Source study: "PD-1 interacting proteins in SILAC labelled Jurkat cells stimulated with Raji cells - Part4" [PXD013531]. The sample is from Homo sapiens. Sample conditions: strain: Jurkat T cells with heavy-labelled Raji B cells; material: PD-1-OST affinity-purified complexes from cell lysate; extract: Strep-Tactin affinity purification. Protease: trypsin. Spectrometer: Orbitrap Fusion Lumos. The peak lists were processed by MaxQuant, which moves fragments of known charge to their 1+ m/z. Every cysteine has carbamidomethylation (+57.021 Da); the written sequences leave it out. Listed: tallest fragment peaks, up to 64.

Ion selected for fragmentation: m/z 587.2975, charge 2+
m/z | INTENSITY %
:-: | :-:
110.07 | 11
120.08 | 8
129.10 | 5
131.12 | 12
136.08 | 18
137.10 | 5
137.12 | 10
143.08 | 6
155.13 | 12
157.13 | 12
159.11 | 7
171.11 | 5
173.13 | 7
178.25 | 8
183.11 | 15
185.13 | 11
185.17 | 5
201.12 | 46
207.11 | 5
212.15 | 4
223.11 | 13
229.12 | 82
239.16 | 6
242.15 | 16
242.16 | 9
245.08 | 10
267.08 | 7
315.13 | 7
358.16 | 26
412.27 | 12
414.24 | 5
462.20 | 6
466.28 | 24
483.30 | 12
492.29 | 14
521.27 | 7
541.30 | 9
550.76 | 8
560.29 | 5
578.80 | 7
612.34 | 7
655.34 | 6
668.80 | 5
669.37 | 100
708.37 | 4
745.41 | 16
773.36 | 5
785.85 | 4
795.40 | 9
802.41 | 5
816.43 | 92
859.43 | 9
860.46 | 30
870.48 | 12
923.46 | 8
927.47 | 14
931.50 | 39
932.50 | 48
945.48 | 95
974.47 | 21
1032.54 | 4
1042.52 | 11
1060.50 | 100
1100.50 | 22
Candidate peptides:
1. LDEFGEQLSK[+8.0142], 0.99
Theoretical neutral mass: 1172.5805 Da
Precursor mass error: -0.0 ppm
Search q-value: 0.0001
Residues the ladder does not order: Q7-L8
Peak annotations:
y1: 155.13
y2: 242.16
y4: 483.30
y5: 612.34
y6: 669.37
y7: 816.43
y8: 945.48
y9: 1060.50
b2: 229.12
b3: 358.16
y1-H2O: 137.12
y4-NH3: 466.28
y8-H2O: 927.47
a2: 201.12
internal QL: 242.15
internal DE: 245.08
internal GEQ: 315.13
internal FGEQ: 462.20
immonium F: 120.08